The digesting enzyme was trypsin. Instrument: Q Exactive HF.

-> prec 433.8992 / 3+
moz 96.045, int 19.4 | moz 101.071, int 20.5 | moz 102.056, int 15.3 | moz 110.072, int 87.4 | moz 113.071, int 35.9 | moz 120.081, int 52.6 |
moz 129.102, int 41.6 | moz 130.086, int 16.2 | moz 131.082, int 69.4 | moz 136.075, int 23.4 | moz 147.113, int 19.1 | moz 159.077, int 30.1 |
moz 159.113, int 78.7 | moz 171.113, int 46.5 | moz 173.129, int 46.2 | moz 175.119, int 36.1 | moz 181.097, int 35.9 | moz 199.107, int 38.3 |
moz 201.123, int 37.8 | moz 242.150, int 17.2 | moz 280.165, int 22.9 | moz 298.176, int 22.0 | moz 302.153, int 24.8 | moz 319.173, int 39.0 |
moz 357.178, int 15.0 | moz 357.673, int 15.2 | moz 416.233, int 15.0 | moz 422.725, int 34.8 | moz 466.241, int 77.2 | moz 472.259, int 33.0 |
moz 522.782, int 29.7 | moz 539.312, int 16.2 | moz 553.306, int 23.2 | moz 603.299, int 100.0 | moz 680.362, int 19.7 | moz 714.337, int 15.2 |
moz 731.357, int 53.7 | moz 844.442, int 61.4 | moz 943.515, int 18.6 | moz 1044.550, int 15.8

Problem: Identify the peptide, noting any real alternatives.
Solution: GTPTVLQHFSGR
Estimated probability: 0.99

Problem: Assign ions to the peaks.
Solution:
175.119 y1
319.173 y3
466.241 y4
603.299 y5
302.153 y5++
731.357 y6
844.442 y7
422.725 y7++
943.515 y8
472.259 y8++
1044.550 y9
522.782 y9++
159.077 b2
357.178 b4
714.337 y6-NH3
357.673 y6-NH3++
680.362 b7-NH3
131.082 a2
171.113 TP-CO internal
173.129 TV-CO internal
181.097 TP-H2O internal
199.107 TP internal
201.123 TV internal
242.150 LQ internal
280.165 PTV-H2O internal
298.176 PTV internal
101.071 Q immonium
110.072 H immonium
120.081 F immonium

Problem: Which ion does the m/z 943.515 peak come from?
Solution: The peak at m/z 943.515 is assigned to y8, which represents the last 8 residues (VLQHFSGR), charge 1+.